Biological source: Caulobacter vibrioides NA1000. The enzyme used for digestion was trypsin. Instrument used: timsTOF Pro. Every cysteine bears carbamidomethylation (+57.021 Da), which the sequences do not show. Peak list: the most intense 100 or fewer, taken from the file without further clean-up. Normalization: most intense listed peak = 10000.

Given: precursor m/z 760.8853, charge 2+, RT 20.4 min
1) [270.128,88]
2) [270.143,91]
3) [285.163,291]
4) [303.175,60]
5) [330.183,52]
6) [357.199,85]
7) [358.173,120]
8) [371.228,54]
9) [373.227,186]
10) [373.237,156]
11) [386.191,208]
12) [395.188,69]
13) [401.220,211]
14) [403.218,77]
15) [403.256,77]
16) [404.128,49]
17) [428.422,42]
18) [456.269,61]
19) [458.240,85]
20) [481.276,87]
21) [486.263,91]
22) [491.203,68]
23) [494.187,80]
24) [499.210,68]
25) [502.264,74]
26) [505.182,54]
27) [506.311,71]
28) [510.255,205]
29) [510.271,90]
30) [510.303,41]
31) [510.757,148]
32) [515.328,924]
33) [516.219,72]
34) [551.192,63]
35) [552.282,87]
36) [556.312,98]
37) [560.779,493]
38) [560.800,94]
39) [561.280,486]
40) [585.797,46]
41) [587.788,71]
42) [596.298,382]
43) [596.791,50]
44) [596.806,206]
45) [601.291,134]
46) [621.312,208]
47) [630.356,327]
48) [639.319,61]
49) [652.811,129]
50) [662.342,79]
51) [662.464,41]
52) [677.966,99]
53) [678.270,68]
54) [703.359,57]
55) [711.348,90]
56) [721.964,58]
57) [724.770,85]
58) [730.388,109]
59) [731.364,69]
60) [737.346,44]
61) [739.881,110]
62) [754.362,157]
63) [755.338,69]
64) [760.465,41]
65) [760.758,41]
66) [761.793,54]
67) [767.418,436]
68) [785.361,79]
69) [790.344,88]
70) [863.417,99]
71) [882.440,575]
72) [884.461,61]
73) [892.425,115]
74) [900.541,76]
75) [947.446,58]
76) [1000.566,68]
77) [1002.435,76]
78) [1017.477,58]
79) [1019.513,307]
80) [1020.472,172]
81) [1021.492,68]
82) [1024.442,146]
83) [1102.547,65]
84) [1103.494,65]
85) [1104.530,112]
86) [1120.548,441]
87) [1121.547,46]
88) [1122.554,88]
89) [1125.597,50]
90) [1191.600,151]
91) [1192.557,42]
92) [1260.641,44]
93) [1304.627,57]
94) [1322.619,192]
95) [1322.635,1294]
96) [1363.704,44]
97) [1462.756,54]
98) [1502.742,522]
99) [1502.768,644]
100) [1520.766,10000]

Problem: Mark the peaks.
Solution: 303.175 = y2; 330.183 = b3; 373.227 = a4; 401.220 = b4; 491.203 = int THDH; 502.264 = b5; 505.182 = int HDHD; 510.255 = y8++; 510.757 = y8++ iso1; 515.328 = y4; 560.779 = y9++; 561.280 = y9++ iso1; 587.788 = y10-NH3++; 596.298 = y10++; 621.312 = b6-H2O; 630.356 = y5; 639.319 = b6; 652.811 = y11-H2O++; 711.348 = y12++; 754.362 = b7; 767.418 = y6; 882.440 = y7; 1019.513 = y8; 1102.547 = y9-H2O; 1120.548 = y9; 1121.547 = y9 iso1; 1191.600 = y10; 1304.627 = y11-H2O; 1322.619 = y11; 1520.766 = precursor

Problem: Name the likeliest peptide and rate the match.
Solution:
1) VVMATHDHDLVQR (prob. 99%)

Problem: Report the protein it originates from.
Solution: ABC-type polysaccharide/polyol phosphate transport system, ATPase component (CCNA_00670, A0A0H3C5B4), residues 207 to 219.

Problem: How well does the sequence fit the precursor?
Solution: We calculate m/z 760.8855, so the error is -0.3 ppm.

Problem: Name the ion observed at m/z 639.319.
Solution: m/z 639.319 is due to b6, that is, the first 6 residues (VVMATH), charge 1+.